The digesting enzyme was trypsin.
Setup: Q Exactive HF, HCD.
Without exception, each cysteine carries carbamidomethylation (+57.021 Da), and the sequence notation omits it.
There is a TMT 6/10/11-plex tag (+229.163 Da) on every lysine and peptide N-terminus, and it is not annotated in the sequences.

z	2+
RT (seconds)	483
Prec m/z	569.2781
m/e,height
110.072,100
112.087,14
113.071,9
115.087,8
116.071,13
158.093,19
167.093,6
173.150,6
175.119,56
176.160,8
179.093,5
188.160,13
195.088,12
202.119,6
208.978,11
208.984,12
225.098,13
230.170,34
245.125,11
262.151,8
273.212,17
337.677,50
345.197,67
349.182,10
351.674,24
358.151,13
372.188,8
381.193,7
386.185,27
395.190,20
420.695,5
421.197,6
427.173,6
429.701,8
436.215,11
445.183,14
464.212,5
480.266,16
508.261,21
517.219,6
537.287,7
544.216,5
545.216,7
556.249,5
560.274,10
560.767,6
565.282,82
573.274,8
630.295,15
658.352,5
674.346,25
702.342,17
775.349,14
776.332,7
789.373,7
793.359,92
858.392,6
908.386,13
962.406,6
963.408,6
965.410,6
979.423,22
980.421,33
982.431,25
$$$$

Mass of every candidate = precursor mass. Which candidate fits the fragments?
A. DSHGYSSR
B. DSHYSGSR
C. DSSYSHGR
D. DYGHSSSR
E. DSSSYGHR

Answer: D

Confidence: near certain, 99%
Labelled peaks:
y1: 175.119
y2: 262.151
y3: 349.182
y4: 436.215
y5: 573.274
y6: 630.295
y7: 793.359
b1: 345.197
b2: 508.261
b3: 565.282
b4: 702.342
b4++: 351.674
b5: 789.373
b5++: 395.190
y1-NH3: 158.093
y2-NH3: 245.125
y5-NH3: 556.249
y7-H2O: 775.349
y7-NH3: 776.332
b5-H2O++: 386.185
b6-H2O: 858.392
b6-H2O++: 429.701
a2: 480.266
a3: 537.287
a4: 674.346
p-H2O++: 560.274
p-NH3++: 560.767
internal-GH-CO: 167.093
internal-GH: 195.088
internal-HS: 225.098
internal-YGH: 358.151
internal-YGHS: 445.183
Imm-H: 110.072
Imm-R-NH3: 112.087
tag ion: 230.170